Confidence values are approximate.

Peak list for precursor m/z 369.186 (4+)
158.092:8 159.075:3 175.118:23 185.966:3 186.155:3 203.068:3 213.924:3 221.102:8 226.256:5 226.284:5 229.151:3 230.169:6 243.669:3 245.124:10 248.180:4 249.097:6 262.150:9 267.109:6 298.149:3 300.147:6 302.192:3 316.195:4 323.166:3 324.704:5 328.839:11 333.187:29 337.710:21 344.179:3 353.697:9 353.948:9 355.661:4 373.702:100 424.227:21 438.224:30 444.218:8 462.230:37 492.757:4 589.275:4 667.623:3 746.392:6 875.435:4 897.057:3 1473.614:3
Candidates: {"[TMT6plex]-RGTSDEHEASR": "99%"}
Formula: C55[13C]4H97N20[15N]O23
Monoisotopic mass: 1472.7171 Da
Matched intensity: 67%
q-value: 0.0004
Organism: Homo sapiens
Order not fixed by the main ion series: R1-D5
Assigned peaks: y1 +R (175.118); y2 +S (262.150); y3 +A (333.187); y4 +E (462.230); y5 2+ +H (300.147); b5 (746.392); b5 2+ (373.702); b6 +E (875.435); b6 2+ (438.224); y1-NH3 (158.092); y2-NH3 (245.124); y4-H2O (444.218); y6-H2O 2+ (355.661); int(GT) (159.075); int(SD) (203.068); int(EH-H2O) (249.097); int(EH) (267.109); intact tag (230.169)

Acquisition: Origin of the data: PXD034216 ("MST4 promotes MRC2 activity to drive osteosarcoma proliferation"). The sample comes from Homo sapiens. Sample conditions: strain: SaOS-2; material: osteosarcoma cells; tmt mix: MST4 overexpression and empty vector control, three replicates each. For digestion, trypsin was used. Peptides were fragmented with HCD and the spectra were recorded on Orbitrap Fusion.